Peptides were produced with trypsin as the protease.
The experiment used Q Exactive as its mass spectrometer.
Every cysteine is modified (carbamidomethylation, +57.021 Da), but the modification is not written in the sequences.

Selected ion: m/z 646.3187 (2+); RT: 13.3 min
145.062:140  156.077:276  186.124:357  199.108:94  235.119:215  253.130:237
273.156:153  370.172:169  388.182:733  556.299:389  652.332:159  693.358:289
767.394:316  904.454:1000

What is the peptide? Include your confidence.
SGKDPNHFRPH - very strong

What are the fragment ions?
145.062 -> b(2), 156.077 -> y(1), 186.124 -> internal-GK, 235.119 -> y(2)-H2O, 253.130 -> y(2), 273.156 -> b(3), 370.172 -> b(4)-H2O, 388.182 -> b(4), 556.299 -> y(4), 652.332 -> internal-PNHFR, 693.358 -> y(5), 904.454 -> y(7)

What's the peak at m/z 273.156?
The peak at m/z 273.156 comes from b(3), that is, the first 3 residues (SGK), charge 1+.

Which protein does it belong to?
Serum amyloid A protein (SAA1, P19857), residues 94 to 104 (not unique: other genes encoding it, 1).

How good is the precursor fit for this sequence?
Calculation gives m/z 646.3182, hence an error of +0.8 ppm.